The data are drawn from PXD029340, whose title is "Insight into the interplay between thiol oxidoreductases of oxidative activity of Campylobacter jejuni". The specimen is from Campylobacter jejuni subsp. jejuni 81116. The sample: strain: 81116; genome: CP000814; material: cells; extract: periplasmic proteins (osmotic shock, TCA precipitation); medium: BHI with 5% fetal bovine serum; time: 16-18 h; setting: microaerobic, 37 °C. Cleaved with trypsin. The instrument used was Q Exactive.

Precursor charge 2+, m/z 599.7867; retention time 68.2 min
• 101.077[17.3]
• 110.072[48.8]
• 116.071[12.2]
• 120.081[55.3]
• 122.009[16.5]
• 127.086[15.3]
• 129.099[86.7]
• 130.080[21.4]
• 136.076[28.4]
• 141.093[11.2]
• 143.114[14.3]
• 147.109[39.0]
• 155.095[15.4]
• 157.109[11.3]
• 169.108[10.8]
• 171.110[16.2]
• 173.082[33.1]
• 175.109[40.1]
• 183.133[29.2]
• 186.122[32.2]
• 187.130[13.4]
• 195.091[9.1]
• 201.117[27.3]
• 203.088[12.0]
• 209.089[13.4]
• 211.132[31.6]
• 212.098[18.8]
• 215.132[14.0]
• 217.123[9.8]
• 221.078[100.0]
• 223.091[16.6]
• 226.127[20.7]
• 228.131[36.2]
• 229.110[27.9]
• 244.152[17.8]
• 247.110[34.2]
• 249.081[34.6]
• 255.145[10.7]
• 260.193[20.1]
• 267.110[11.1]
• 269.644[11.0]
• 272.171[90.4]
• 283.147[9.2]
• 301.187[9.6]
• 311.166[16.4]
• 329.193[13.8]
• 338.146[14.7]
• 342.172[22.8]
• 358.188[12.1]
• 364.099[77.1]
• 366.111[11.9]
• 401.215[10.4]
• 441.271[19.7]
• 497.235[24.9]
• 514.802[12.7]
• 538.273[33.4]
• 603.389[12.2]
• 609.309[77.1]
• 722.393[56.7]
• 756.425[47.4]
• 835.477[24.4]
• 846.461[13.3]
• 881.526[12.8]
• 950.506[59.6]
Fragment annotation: 272.171 y2, 401.215 y3, 538.273 y4, 609.309 y5, 722.393 y6, 835.477 y7, 950.506 y8, 364.099 b3, 157.109 y1-H2O, 255.145 y2-NH3, 122.009 a1, 221.078 a2, 338.146 int. AHE, 441.271 int. VDLL, 110.072 Imm-H
What it could be:
1. C[Methylthio]VDLLAHEPR (secure, 99%)
Modifications: methylthio (MMTS) blocking on C1 | Formula: C50H83N15O15S2 | Theoretical neutral mass: 1197.5634 Da | Precursor error: -3.8 ppm | Intensity explained: 38% | Protein: 4-hydroxy-tetrahydrodipicolinate synthase (dapA, A8FLL9) | Precursor neutral mass: 1197.559 Da | Residues whose order the peaks leave open: C1-V2, P9-R10